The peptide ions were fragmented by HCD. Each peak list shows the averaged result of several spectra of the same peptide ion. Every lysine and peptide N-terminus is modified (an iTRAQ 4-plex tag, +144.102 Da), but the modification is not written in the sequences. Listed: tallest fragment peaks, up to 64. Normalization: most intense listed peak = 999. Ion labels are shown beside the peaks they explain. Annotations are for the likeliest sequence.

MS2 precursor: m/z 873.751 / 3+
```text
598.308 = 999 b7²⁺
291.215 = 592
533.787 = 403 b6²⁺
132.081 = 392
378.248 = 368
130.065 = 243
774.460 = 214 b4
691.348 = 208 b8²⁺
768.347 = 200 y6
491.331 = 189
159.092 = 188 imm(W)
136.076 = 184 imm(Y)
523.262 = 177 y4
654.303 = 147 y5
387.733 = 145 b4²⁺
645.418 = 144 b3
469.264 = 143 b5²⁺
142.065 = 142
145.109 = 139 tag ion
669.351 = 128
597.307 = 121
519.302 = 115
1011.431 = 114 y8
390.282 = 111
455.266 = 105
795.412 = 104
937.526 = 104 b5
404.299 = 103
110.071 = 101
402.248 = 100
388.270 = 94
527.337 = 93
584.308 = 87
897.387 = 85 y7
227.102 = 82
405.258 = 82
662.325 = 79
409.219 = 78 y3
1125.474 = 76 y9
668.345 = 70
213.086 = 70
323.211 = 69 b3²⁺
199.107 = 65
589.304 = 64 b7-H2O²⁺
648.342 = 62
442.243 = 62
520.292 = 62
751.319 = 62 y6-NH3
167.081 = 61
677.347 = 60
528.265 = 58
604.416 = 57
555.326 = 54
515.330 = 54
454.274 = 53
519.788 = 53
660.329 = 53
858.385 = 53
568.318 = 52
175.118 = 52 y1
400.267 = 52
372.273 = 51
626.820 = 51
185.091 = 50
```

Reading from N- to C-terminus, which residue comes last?
R, arginine.

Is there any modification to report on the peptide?
Nope.

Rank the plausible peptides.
{"KVEEYEEWINNENMNFSR": "99%"}

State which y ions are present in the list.
y1, y3, y4, y5, y6, y7, y8 and y9.

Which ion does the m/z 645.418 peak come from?
It is b3 at m/z 645.418: the first 3 residues (KVE), charge 1+.

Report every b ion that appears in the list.
b3, b4, b5, b6, b7 and b8.